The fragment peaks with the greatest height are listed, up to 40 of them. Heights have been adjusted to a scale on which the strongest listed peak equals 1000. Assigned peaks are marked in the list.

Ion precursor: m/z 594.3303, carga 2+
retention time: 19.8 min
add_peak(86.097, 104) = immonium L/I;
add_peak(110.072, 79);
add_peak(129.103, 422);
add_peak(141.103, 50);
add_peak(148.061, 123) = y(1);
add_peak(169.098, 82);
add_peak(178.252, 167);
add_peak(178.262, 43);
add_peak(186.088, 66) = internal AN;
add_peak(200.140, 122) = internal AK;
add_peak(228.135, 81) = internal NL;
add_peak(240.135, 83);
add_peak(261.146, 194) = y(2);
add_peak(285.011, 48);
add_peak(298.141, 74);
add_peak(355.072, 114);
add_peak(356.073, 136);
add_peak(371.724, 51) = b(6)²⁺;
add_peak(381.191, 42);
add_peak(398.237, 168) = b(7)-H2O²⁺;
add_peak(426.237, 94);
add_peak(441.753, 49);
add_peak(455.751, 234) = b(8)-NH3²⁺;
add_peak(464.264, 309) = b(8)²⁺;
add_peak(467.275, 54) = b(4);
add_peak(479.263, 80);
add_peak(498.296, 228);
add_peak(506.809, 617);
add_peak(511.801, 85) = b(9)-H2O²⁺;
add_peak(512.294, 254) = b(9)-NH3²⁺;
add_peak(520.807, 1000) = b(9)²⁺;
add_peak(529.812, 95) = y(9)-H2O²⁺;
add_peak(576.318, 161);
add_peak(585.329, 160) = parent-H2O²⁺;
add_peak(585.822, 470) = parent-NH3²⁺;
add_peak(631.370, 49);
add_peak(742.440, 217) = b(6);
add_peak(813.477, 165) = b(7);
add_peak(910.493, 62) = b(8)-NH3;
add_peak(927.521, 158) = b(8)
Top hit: [Gln->pyro-Glu]-QAKRFKANLE
Confidence: 0.99
Modifications: cyclisation to pyroglutamate on the N-terminus
Chemical formula: C53H86N16O15
Calculated mass: 1186.6459 Da
Explained intensity: 61%
Protein's organism: Homo sapiens
Residues the ladder does not order: Q1-R4, F5-K6

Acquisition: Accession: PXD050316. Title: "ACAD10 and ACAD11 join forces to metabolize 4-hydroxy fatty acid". Species of origin: Homo sapiens. Sample conditions: material: cell lysate affinity pull-down; extract: anti-HA pull-down. Digestion was done with Glu-C. Fragmentation was carried out by HCD, with Orbitrap Fusion Lumos as the instrument.